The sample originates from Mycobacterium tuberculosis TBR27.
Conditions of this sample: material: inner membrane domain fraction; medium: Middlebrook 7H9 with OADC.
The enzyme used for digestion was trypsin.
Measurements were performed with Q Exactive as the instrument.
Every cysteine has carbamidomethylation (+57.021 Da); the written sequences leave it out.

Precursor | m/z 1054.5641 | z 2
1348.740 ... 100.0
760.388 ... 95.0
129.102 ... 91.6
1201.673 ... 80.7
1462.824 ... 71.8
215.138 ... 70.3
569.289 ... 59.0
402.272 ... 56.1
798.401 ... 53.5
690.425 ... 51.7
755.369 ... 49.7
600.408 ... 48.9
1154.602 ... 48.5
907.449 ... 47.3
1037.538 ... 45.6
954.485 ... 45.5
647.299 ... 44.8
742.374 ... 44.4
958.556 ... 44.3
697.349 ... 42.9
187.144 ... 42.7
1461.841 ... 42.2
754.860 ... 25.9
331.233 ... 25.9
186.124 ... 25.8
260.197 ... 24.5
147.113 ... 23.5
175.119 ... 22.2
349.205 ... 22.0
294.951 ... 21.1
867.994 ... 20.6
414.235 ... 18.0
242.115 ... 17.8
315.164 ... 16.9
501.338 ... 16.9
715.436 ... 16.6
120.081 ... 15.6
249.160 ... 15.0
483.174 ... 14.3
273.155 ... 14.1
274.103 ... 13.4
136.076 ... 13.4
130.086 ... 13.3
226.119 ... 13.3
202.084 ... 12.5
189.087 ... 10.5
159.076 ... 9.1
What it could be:
1. TSADSGKLFGSVTAADVVAAIK, 0.99
Mods: none | Matched intensity: 62% | Bonds covered: 12 of 21 | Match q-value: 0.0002 | Protein match: Large ribosomal subunit protein bL9 (rplI, P9WH79) | Order not fixed by the main ion series: T1-S2, A3-K7, G10-V12, T13-A15
Explained peaks: y14 = 1348.740, b8 = 760.388, y1-H2O = 129.102, y13 = 1201.673, y15+i = 1462.824, y4 = 402.272, y6 = 600.408, b9 = 907.449, b7 = 647.299, b8-H2O = 742.374, y10 = 958.556, b15²⁺ = 697.349, y15 = 1461.841, b16²⁺ = 754.860, y3 = 331.233, int(GK) = 186.124, y2 = 260.197, y1 = 147.113, b3-H2O = 242.115, y5 = 501.338, y7 = 715.436, immonium F = 120.081, int(SGK) = 273.155, int(SAD) = 274.103, y1-NH3 = 130.086, b2 = 189.087, int(SA) = 159.076